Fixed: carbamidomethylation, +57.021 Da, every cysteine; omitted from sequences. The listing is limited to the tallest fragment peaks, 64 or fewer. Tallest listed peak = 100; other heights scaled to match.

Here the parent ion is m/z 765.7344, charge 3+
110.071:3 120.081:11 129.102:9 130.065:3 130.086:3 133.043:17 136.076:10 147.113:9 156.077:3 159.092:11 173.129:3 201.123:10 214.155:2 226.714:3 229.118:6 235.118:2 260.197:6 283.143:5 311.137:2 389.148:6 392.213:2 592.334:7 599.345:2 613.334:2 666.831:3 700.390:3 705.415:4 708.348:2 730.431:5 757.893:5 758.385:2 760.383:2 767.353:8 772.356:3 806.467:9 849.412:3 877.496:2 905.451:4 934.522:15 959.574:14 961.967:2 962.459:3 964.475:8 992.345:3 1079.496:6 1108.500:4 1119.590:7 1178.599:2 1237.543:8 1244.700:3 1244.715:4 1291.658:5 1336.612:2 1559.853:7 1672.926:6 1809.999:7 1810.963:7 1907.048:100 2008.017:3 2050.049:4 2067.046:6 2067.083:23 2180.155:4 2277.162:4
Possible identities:
- DLCPHLDSIGEVTKEDLLLK (very high, 99%)
Mods: only the fixed ones; Formula: C100H167N25O34S; Calculated monoisotopic mass: 2294.1828 Da; Precursor mass error: -0.6 ppm; Share of listed intensity explained: 58%; Cleavages seen: 14 of 19; Source protein: Ubiquitin carboxyl-terminal hydrolase 20 (USP20, Q9Y2K6); Taxon: Homo sapiens; Neutral mass: 2294.181 Da
Explained peaks: {"y17": 1907.048, "y18": 2067.083, "C(cam) immonium": 133.043, "y8": 959.574, "a2": 201.123, "y1": 147.113, "y1-H2O": 129.102, "b11": 1237.543, "y16": 1809.999, "y14": 1559.853, "y2": 260.197, "b3": 389.148, "b2": 229.118, "y15": 1672.926, "y6": 730.431, "y19": 2180.155, "y18-NH3": 2050.049, "y11": 1244.715, "b10": 1108.500, "y1-NH3": 130.086, "H immonium": 110.071, "b12": 1336.612, "b17²⁺": 961.967, "int PH": 235.118}

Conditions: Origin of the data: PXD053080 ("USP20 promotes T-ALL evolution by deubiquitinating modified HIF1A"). Source organism: Homo sapiens. Conditions of this sample: material: cell lysate immunoprecipitate; genotype: USP20-Flag overexpression; treatment: anti-Flag (USP20-Flag) pull-down. The peptides come from proteins digested with trypsin. Acquisition instrument: Orbitrap Exploris 480. Charge deconvolution was applied to those fragments whose charge was readable.